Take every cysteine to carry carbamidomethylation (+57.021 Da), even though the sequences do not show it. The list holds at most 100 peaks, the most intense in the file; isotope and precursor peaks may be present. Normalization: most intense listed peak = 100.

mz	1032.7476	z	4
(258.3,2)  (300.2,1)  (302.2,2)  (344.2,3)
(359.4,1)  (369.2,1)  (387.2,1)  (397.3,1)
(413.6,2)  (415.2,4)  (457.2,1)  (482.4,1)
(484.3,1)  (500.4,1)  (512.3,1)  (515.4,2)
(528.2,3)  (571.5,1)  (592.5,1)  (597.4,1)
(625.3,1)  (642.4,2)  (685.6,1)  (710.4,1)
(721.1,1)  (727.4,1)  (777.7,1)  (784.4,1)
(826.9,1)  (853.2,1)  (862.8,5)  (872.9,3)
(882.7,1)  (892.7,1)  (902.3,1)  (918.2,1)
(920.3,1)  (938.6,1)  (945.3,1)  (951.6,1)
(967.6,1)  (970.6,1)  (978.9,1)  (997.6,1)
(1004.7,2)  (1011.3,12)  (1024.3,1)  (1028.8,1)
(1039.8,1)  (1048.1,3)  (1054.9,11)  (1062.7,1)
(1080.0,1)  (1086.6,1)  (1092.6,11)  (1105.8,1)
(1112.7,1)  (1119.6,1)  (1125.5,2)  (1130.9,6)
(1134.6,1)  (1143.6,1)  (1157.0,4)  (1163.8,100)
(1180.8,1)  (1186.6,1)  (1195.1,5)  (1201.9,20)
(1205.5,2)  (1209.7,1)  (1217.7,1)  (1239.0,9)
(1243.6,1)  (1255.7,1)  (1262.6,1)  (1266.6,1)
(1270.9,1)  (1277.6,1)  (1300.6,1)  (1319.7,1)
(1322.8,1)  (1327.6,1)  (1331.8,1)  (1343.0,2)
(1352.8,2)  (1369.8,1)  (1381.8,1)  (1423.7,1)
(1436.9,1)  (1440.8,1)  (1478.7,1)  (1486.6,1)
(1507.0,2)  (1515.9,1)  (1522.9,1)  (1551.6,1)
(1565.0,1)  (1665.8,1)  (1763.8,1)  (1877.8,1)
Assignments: 515.4 is y4+; 258.3 is y4++; 1054.9 is y9+; 862.8 is y16++; 1011.3 is y27+++; 1092.6 is y29+++ +DE; 1130.9 is y30+++ +D; 344.2 is b3+ +LDD; 415.2 is b4+ +A; 528.2 is b5+ +L; 1048.1 is y28-H2O+++; 1157.0 is y31-H2O+++; 1239.0 is b22++ or y33+++
Best candidate: LDDALNPDDEPTEFYIRDAVDAVLAGEEVEVPDRPSR - secure, 99%
Elemental formula: C178H275N47O66
Theoretical neutral mass: 4126.9607 Da
Bond coverage: 9 of 36
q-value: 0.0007
Observed mass: 4126.961 Da
Order not shown by the fragments: L1-D3, N6-P7, D9-E10, P11-D21, A22-E28, V29-D33, R34-R37

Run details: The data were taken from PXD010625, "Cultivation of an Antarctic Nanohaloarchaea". Conditions of this sample: run type: fraction series; organism: Candidatus Nanohaloarchaeum antarcticus with Halorubrum lacusprofundi (enrichment co-culture); material: cells (whole cell protein extract); extract: SDS-PAGE gel slice, in-gel trypsin digest; fraction: gel slice below 52 kDa. Digestion enzyme: trypsin. Mass spectrometer: Orbitrap Fusion Lumos. Fragment tolerance: 0.5 m/z.